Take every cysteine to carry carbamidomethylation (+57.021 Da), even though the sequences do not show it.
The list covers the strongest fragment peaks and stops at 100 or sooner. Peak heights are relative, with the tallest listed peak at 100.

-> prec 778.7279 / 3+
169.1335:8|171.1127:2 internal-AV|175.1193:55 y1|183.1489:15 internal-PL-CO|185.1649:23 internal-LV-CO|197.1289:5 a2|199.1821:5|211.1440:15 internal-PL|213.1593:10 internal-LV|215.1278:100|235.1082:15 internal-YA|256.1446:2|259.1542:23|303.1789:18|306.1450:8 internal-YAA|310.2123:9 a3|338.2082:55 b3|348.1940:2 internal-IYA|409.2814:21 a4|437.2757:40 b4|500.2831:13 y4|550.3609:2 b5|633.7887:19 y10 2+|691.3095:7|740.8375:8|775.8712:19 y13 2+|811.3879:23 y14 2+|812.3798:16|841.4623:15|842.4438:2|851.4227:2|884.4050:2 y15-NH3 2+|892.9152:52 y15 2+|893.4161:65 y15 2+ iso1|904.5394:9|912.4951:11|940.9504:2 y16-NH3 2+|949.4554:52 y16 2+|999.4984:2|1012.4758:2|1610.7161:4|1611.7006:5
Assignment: [-17.0265]-QILVIYAAVNGFCDRMPLDR (90%)
Formula: C104H164N28O29S2
Calculated monoisotopic mass: 2333.1660 Da
Error: -1.8 ppm
Backbone bonds with an ion: 8 of 19
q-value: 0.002
Observed mass: 2333.162 Da
Residues whose order the peaks leave open: Q1-L3, A8-N10, G11-M16, P17-D19

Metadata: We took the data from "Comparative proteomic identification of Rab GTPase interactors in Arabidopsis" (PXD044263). Sample origin: Arabidopsis thaliana. Sample details: strain: Col-0; material: roots; treatment: naphthyl acetic acid; dose: 5 µM; time: 3 days after treatment (17 days growth); medium: 0.3x Murashige and Skoog, 1% sucrose, liquid; extract: anti-GFP co-immunoprecipitation of crosslinked microsomes. The protease used was trypsin. Spectra were acquired on Q Exactive.